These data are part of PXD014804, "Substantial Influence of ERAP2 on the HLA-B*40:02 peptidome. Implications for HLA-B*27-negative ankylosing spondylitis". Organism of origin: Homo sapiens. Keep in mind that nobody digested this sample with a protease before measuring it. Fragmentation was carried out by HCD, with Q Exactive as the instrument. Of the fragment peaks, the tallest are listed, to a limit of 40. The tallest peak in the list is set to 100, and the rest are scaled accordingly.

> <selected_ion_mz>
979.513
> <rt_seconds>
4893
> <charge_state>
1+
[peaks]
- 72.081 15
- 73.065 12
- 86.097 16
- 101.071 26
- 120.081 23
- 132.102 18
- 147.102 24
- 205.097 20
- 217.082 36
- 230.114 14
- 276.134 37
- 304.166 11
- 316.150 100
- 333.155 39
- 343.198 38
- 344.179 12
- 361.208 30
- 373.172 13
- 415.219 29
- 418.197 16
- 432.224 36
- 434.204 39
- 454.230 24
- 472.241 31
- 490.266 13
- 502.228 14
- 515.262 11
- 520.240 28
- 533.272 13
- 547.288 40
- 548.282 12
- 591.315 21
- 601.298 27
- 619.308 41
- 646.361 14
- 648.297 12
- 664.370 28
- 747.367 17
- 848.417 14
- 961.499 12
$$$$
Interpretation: SEVVGFQTL
Probability: 99%
Share of listed intensity explained: 83%
Bond coverage: 7 of 8
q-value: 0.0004
Source protein: Protein phosphatase 1 regulatory subunit 15B (PPP1R15B, Q5SWA1)
Species: Homo sapiens
Precursor neutral mass: 978.506 Da
Order not fixed by the main ion series: S1-E2
Annotated peaks: 72.081 -> immonium V, 86.097 -> immonium L/I, 101.071 -> immonium Q, 120.081 -> immonium F, 132.102 -> y1, 205.097 -> int(GF), 217.082 -> b2, 230.114 -> int(QT), 276.134 -> int(FQ), 304.166 -> int(VGF), 316.150 -> b3, 333.155 -> int(GFQ), 343.198 -> y3-18, 361.208 -> y3, 415.219 -> b4, 432.224 -> int(VGFQ), 434.204 -> int(GFQT), 454.230 -> b5-18, 472.241 -> b5, 490.266 -> y4-18, 547.288 -> y5-18, 591.315 -> a6, 601.298 -> b6-18, 619.308 -> b6, 646.361 -> y6-18, 664.370 -> y6, 747.367 -> b7, 848.417 -> b8, 961.499 -> parent-18